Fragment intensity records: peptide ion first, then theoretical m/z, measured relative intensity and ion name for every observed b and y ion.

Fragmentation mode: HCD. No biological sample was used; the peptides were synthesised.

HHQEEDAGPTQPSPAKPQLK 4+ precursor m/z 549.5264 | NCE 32
1194.684|0.02 y11
1102.455|0.01 b10
965.578|0.72 y9
904.354|0.26 b8
868.525|0.08 y8
847.333|0.15 b7
832.436|0.01 y16^2
781.493|0.48 y7
776.296|0.32 b6
767.915|0.08 y15^2
710.401|0.08 y14^2
684.440|0.05 y6
674.883|0.35 y13^2
661.269|0.09 b5
646.372|0.40 y12^2
615.760|0.04 b11^2
613.403|0.06 y5
597.846|0.14 y11^2
551.731|0.05 b10^2
547.322|0.05 y10^2
532.226|0.18 b4
501.207|0.05 b9^2
485.308|0.47 y4
483.293|0.40 y9^2
452.681|0.34 b8^2
450.258|0.07 y13^3
434.766|0.05 y8^2
431.250|0.34 y12^3
424.170|0.30 b7^2
403.184|0.09 b3
391.250|0.29 y7^2
388.652|1.00 b6^2
388.255|0.01 y3
368.156|0.03 b10^3
331.138|0.27 b5^2
275.125|0.33 b2
266.617|0.18 b4^2
260.197|0.04 y2
202.095|0.04 b3^2
147.113|0.06 y1

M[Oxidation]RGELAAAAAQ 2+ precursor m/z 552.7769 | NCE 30
958.477|0.58 b10
887.440|0.59 b9
816.403|0.45 b8
745.366|0.34 b7
674.329|0.15 b6
603.292|0.05 b5
490.208|0.02 b4
479.742|0.03 b10^2
444.224|0.36 b9^2
431.225|0.02 y5
408.705|0.98 b8^2
373.187|0.54 b7^2
360.188|0.05 y4
337.668|0.03 b6^2
289.151|0.12 y3
218.114|0.71 y2
147.076|1.00 y1

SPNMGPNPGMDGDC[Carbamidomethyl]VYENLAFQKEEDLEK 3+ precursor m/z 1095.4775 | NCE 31
1755.844|0.31 y14
1592.780|0.23 y13
1529.582|0.27 b15
1463.738|0.38 y12
1430.513|0.14 b14
1428.129|0.15 y25^2
1349.695|0.32 y11
1294.070|1.00 y22^2
1270.483|0.13 b13
1245.544|0.15 y21^2
1236.611|0.93 y10
1165.573|0.97 y9
1151.513|0.20 y19^2
1098.434|0.13 b11
1093.999|0.18 y18^2
1018.505|0.28 y8
983.407|0.25 b10
890.447|0.70 y7
878.425|0.15 y14^2
852.367|0.13 b9
762.352|0.58 y6
732.372|0.14 y12^2
698.293|0.93 b7
633.309|0.42 y5
618.809|0.24 y10^2
504.266|0.30 y4
487.197|0.58 b5
430.175|0.41 b4
389.239|0.54 y3
299.135|0.80 b3
276.155|0.30 y2
185.092|0.62 b2
147.113|0.49 y1

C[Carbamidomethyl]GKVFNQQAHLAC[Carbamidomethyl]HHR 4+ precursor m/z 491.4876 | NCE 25
826.383|0.04 b14^2
793.389|0.08 y6
706.334|0.08 b6
686.326|0.08 y11^2
680.305|0.19 y5
677.838|0.04 b12^2
629.305|0.31 y10^2
601.638|0.08 y15^3
596.944|0.12 b15^3
585.777|0.04 b10^2
565.275|0.42 y9^2
539.932|0.08 y13^3
506.909|0.15 y12^3
501.246|1.00 y8^2
481.729|0.19 b8^2
465.727|0.38 y7^2
457.886|0.08 y11^3
449.237|0.08 y3
445.223|0.08 b4
417.700|0.12 b7^2
397.198|0.08 y6^2
377.186|0.04 y9^3
353.671|0.15 b6^2
312.178|0.08 y2
218.059|0.04 b2
175.119|0.27 y1

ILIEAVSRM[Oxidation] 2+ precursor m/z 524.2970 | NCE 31
882.541|0.05 b8
821.419|0.92 y7
708.334|0.89 y6
579.292|0.65 y5
540.339|0.02 b5
508.255|0.25 y4
469.302|0.04 b4
467.755|0.03 y8^2
411.213|0.13 y7^2
409.186|0.20 y3
340.259|0.10 b3
322.154|0.04 y2
227.175|1.00 b2
166.053|0.17 y1

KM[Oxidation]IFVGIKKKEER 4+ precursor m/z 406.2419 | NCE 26
817.489|0.01 y6
692.380|0.01 b6
689.394|0.07 y5
617.369|0.08 y10^2
561.299|0.07 y4
543.835|0.24 y9^2
536.290|0.26 b4
498.622|0.03 y12^3
494.301|1.00 y8^2
465.790|0.07 y7^2
449.610|0.02 y11^3
433.204|0.04 y3
411.915|0.02 y10^3
409.248|0.19 y6^2
397.254|0.01 b10^3
389.222|0.12 b3
362.893|0.06 y9^3
345.201|0.02 y5^2
329.870|0.10 y8^3
310.863|0.02 y7^3
304.162|0.04 y2
276.138|0.01 b2
175.119|0.02 y1

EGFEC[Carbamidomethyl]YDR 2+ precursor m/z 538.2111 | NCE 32
946.372|0.10 y7
889.351|0.11 y6
742.282|0.58 y5
613.240|1.00 y4
453.209|0.52 y3
445.179|0.09 y6^2
334.140|0.04 b3
307.124|0.04 y4^2
290.146|0.26 y2
187.071|0.12 b2
175.119|0.35 y1

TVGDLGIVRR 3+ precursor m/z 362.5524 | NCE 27
600.394|0.02 y5
492.801|0.16 y9^2
443.267|1.00 y8^2
414.756|0.03 y7^2
357.243|0.44 y6^2
300.701|0.02 y5^2
201.123|0.06 b2
175.119|0.05 y1

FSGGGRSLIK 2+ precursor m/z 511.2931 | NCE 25
875.473|1.00 b9
874.510|0.33 y9
787.478|0.67 y8
437.759|0.67 y9^2
394.243|0.33 y8^2
235.108|0.33 b2
147.113|0.67 y1

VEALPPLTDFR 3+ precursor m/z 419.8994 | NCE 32
845.452|0.04 y7
748.399|0.11 y6
651.346|0.06 y5
538.262|0.14 y4
510.292|0.04 b5
437.214|0.06 y3
423.229|0.08 y7^2
413.239|0.11 b4
322.187|1.00 y2
300.155|0.26 b3
229.118|0.41 b2
175.119|0.09 y1

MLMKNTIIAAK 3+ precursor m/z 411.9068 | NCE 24
989.581|0.01 y9
858.541|0.11 y8
832.442|0.08 b7
730.446|0.25 y7
719.358|0.45 b6
618.310|0.04 b5
616.403|0.07 y6
551.836|0.60 y10^2
515.355|0.09 y5
504.267|0.01 b4
495.294|0.68 y9^2
429.774|0.17 y8^2
416.725|0.02 b7^2
402.271|1.00 y4
360.183|0.07 b6^2
289.187|0.28 y3
245.132|0.20 b2
218.150|0.19 y2
201.639|0.07 y4^2
147.113|0.15 y1
145.097|0.02 y3^2